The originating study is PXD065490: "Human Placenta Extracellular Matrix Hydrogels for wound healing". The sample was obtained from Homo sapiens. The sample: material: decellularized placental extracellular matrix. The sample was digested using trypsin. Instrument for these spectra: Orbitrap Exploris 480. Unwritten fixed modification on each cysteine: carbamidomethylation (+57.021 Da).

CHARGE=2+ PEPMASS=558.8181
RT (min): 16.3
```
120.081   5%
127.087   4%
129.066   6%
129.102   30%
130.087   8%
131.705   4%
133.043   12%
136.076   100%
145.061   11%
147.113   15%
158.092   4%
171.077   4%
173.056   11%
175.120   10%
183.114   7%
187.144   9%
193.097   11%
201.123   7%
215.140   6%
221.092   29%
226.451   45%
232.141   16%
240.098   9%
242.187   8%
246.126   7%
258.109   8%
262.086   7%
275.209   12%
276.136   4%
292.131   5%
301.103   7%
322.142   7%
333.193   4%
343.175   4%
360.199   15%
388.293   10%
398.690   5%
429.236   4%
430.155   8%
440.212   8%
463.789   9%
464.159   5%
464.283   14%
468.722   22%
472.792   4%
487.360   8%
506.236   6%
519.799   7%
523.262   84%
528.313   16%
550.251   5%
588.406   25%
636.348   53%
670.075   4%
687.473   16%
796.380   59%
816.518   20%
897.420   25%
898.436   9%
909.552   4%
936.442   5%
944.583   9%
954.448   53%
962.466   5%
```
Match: [+43.0058]-EQEVTVLKK, probability 0.90
Modifications: carbamylation on the N-terminus; Intensity explained: 22%; Cleavages seen: 8 of 8; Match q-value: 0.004; Protein match: Myosin-11 (MYH11, P35749); Protein positions: 1173-1181; Precursor neutral mass: 1115.622 Da; Residues the ladder does not order: none
Peak annotations:
mz,ion
129.10,y1-H2O
130.09,y1-NH3
145.06,a1
147.11,y1
173.06,b1
275.21,y2
388.29,y3
430.16,b3
463.79,y8-H2O++
464.28,y8-NH3++
472.79,y8++
487.36,y4
588.41,y5
687.47,y6
816.52,y7
944.58,y8